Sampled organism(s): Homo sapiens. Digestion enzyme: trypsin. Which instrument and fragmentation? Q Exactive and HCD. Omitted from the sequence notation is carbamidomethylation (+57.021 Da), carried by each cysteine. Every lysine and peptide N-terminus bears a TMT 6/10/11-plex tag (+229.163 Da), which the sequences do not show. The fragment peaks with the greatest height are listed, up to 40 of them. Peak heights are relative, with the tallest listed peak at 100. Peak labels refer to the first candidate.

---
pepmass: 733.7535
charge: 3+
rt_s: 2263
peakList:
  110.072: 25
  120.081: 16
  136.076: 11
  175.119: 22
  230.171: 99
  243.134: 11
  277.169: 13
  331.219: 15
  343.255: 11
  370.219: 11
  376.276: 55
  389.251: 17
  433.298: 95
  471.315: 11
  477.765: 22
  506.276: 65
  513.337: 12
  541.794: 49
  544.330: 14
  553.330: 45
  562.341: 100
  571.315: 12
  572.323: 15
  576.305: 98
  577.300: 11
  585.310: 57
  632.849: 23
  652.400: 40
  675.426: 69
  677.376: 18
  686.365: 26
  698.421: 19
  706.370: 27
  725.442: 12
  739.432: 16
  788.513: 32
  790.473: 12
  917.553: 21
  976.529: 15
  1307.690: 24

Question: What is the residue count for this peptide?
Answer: A total of 18 residues.

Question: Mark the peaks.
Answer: 376.28 y1; 433.30 y2; 562.34 y3; 675.43 y4; 788.51 y5; 917.55 y6; 553.33 b3; 277.17 b3^2; 652.40 b4; 739.43 b5; 370.22 b5^2; 477.77 b8^2; 506.28 b9^2; 541.79 b10^2; 585.31 b11^2; 706.37 b13^2; 544.33 y3-H2O; 576.31 b11-H2O^2; 632.85 b12-H2O^2; 243.13 int. LE; 110.07 imm H; 230.17 tag ion

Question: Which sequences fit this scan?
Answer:
  VSHVSTGGGASLELLEGK, 99%